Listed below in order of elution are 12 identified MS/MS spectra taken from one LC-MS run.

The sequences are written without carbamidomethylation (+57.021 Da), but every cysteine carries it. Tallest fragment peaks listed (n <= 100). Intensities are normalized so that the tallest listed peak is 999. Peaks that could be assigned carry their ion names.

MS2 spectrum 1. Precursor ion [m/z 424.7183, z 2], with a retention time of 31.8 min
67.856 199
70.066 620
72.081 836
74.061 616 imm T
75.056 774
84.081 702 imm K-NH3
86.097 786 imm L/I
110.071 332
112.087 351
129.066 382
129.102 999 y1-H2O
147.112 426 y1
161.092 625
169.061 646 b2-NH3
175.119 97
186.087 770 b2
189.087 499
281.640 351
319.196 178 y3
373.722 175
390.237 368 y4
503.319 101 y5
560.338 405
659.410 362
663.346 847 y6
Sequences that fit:
* GQCLATAK, very strong
Protein match: Ferrochelatase (hemH, Q88PV4)

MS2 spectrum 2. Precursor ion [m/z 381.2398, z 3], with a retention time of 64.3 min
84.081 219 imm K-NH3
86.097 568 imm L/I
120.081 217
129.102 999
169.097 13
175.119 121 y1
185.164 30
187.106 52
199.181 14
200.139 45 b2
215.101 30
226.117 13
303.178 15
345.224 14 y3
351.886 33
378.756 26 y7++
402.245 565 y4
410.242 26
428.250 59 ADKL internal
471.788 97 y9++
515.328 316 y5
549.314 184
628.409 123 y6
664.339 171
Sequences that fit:
* AKADKLIGGLR, very strong
Protein match: Periplasmic chaperone PpiD (PP_2304, Q88KI6)

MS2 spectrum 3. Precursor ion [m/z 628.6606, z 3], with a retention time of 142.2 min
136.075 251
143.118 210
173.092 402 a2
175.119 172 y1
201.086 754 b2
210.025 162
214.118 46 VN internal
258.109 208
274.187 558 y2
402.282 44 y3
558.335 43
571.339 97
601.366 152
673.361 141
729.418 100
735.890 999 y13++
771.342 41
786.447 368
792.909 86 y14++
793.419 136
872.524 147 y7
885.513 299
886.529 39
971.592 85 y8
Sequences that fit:
* AEVNPDGTEVELIDKVR, very strong
Protein match: Lipopolysaccharide export system protein LptC (lptC, Q88P97)

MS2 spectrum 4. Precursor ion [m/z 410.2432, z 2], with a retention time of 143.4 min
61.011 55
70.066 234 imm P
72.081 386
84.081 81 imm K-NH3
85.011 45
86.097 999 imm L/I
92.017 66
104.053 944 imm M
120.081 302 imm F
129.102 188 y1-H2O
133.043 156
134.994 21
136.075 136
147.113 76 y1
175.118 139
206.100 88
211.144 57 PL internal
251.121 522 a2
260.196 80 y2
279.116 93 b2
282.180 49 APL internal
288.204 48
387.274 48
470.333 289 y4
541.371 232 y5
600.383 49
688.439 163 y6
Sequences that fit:
* MFAPLLK, very strong
Protein match: Protein translocase subunit SecA (secA, Q88N69)

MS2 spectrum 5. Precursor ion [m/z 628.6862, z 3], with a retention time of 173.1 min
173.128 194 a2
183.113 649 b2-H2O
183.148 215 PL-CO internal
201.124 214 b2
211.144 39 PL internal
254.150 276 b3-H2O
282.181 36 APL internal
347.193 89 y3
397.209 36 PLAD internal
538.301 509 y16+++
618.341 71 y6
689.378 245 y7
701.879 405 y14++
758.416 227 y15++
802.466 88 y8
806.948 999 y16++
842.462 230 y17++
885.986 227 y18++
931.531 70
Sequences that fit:
* LSAPLADATNKLAASIAEK, very strong
Protein match: Bifunctional protein PutA (putA, Q88D80)

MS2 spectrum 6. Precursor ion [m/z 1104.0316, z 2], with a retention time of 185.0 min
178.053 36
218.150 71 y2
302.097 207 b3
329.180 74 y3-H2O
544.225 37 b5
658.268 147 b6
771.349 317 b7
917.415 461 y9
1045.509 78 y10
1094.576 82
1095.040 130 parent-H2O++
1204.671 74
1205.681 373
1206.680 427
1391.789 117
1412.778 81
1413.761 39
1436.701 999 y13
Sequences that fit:
* DADLENLPFFKPEEGSAEAK, strong
Protein match: Pyruvate dehydrogenase E1 component (aceE, Q88QZ5)

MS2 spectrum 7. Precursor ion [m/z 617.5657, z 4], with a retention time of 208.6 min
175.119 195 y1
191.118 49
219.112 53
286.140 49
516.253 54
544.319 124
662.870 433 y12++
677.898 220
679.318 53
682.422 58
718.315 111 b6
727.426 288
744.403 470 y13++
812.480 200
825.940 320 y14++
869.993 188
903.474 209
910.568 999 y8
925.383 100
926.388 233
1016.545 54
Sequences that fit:
* QNNVDFVYYGGYHPELGLILR, strong
Protein match: Branched-chain amino acids ABC transporter-periplasmic leucine binding subunit (livK, Q88NR4)

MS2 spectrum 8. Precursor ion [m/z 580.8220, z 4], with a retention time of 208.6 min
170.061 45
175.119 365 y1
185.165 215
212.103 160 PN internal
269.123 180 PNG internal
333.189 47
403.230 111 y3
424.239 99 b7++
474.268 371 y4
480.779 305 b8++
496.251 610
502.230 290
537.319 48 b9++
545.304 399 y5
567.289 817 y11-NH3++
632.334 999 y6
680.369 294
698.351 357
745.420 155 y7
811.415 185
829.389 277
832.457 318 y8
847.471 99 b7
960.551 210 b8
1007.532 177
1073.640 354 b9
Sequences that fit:
* KHELPLELLPNGFSLSAAIDR, very strong
Protein match: Glycosyl transferase (PP_1786, Q88LZ0)

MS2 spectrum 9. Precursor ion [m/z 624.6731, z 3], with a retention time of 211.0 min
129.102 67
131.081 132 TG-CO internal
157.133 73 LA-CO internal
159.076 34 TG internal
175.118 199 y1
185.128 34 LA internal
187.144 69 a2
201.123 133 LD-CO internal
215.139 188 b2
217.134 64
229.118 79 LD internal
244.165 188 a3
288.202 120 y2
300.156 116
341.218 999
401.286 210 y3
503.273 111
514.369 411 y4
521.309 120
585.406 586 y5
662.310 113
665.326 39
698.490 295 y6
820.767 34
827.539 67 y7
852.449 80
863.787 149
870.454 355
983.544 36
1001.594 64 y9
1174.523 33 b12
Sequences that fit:
* ITGLDGQGESSELALLLR, very strong
Protein match: Protein translocase subunit SecD (secD, A0A7Y7Z8R3)

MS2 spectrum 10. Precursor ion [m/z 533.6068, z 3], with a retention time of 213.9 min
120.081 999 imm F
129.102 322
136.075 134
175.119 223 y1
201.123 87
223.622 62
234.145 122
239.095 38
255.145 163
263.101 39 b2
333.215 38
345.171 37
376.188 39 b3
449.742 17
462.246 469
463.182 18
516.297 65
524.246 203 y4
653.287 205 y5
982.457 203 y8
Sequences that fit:
* FDLLKDTLESFDR, very strong
Protein match: Glycosyltransferase family 2 protein (PP_4939, Q88D88)

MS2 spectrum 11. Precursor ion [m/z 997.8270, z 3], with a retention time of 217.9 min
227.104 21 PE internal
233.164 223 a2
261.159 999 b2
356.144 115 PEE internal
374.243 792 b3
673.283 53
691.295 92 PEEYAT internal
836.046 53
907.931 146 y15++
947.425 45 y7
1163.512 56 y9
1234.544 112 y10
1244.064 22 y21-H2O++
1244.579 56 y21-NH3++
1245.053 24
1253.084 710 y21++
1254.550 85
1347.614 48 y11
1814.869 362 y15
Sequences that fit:
* LFLIPEEYATPQELLATDQYTHENR, strong
Protein match: Glucans biosynthesis glucosyltransferase H (opgH, Q88D04)

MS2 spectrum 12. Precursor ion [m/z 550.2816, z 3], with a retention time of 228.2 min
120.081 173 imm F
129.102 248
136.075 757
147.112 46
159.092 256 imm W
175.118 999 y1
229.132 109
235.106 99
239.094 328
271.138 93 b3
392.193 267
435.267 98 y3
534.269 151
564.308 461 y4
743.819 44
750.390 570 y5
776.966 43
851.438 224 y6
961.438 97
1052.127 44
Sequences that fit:
* VNGVAEDLTWELFR, strong
Protein match: Phosphomethylpyrimidine synthase (thiC, Q88DA5)

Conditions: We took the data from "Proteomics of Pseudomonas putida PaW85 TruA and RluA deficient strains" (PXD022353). The sample comes from Pseudomonas putida KT2440. Sample details: strain: PaW85 (KT2440 isogenic); material: whole cells; genotype: wild type; medium: M9 glucose + casamino acids; time: mid-log phase. Proteolysis: trypsin. Instrument | LTQ Orbitrap XL.